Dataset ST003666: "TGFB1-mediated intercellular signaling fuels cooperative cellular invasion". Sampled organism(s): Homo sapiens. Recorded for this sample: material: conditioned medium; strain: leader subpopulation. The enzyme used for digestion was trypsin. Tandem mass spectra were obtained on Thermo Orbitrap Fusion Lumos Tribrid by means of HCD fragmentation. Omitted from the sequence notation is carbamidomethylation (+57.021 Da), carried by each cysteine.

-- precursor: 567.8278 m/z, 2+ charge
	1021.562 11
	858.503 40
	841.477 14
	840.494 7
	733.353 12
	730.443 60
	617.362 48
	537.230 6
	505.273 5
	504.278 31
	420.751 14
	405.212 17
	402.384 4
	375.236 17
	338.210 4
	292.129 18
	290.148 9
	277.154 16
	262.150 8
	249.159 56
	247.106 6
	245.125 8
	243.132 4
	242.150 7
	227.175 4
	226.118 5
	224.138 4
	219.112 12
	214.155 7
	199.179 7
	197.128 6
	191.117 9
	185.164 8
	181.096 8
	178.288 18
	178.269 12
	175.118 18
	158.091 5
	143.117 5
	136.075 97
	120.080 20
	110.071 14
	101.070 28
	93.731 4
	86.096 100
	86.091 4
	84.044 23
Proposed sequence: IYQLIEISR, probability 0.99
Mods: none | Chemical formula: C52H87N13O15 | Theoretical neutral mass: 1133.6445 Da | Matched intensity: 79% | Backbone bonds with an ion: 8 of 8 | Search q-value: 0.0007 | Source protein: Secretogranin-2 (SCG2, P13521) | Cleavage: one end was not made by the enzyme
Peak labels:
	1021.562 11 y8
	858.503 40 y7
	841.477 14 y7-17
	840.494 7 y7-18
	733.353 12 ?
	730.443 60 y6
	617.362 48 y5
	537.230 6 ?
	505.273 5 ?
	504.278 31 y4
	420.751 14 y7-18(2+)
	405.212 17 b3
	402.384 4 ?
	375.236 17 y3
	338.210 4 ?
	292.129 18 internal-YQ
	290.148 9 ?
	277.154 16 b2
	262.150 8 y2
	249.159 56 a2
	247.106 6 ?
	245.125 8 y2-17
	243.132 4 internal-IE
	242.150 7 internal-QL
	227.175 4 internal-LI
	226.118 5 ?
	224.138 4 ?
	219.112 12 ?
	214.155 7 internal-QL-28
	199.179 7 internal-LI-28
	197.128 6 ?
	191.117 9 ?
	185.164 8 ?
	181.096 8 ?
	178.288 18 ?
	178.269 12 ?
	175.118 18 y1
	158.091 5 y1-17
	143.117 5 ?
	136.075 97 Y immonium
	120.080 20 ?
	110.071 14 ?
	101.070 28 Q immonium
	93.731 4 ?
	86.096 100 L/I immonium
	86.091 4 ?
	84.044 23 E-18 immonium